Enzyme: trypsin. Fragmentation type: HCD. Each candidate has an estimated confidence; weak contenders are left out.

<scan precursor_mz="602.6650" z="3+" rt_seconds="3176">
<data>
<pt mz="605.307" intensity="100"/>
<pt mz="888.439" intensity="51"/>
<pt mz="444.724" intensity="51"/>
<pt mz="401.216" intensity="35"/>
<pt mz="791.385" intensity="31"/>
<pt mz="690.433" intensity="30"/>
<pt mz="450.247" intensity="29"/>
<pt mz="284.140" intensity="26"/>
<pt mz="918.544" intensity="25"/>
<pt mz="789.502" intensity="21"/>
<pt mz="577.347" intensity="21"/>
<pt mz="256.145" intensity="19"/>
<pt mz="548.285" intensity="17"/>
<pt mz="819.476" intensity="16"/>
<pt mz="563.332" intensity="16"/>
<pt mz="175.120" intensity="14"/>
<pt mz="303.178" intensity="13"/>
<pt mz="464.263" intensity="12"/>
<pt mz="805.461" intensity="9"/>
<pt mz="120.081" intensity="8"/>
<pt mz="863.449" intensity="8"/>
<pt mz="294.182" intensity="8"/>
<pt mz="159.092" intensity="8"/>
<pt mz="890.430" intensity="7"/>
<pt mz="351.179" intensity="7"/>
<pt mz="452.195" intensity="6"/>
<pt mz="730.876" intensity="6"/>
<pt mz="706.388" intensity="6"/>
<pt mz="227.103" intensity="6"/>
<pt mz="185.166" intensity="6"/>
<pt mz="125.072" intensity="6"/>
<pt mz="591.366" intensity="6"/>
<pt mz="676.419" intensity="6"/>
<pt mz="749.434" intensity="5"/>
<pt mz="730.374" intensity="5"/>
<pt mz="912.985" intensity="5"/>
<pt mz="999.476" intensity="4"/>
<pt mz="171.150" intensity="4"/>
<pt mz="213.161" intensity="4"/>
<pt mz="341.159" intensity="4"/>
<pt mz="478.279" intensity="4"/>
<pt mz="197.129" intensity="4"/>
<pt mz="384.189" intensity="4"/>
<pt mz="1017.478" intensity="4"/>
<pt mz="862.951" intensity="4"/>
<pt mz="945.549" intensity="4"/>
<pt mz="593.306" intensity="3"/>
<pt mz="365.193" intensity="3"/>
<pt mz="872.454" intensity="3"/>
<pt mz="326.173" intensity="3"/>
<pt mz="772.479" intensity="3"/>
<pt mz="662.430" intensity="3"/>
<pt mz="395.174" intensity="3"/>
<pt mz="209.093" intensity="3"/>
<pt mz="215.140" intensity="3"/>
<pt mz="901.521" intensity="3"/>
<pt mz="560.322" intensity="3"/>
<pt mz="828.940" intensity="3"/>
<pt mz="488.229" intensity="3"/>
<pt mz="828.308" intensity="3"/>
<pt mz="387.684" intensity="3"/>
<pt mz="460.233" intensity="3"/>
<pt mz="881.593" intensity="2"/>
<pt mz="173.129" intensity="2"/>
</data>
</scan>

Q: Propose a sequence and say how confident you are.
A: VNHLILVEPWGFPER [confident]

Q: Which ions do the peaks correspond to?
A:
mz,ion
175.120,y1+
401.216,y3+
548.285,y4+
605.307,y5+
791.385,y6+
888.439,y7+
444.724,y7++
1017.478,y8+
351.179,b3+
464.263,b4+
577.347,b5+
690.433,b6+
789.502,b7+
918.544,b8+
384.189,y3-NH3+
387.684,y6-NH3++
999.476,y8-H2O+
560.322,b5-NH3+
772.479,b7-NH3+
901.521,b8-NH3+
185.166,internal LV-CO
209.093,internal EP-H2O
213.161,internal LV
227.103,internal EP
256.145,internal PW-CO
284.140,internal PW
326.173,internal VEP
341.159,internal PWG
365.193,internal NHL
478.279,internal NHLI
488.229,internal PWGF
120.081,imm F
159.092,imm W

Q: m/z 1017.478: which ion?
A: The peak at m/z 1017.478 is assigned to y8+, which represents the last 8 residues (EPWGFPER), charge 1+.

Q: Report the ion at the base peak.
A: Assignment for m/z 605.307: y5+, i.e. the last 5 residues (GFPER), charge 1+.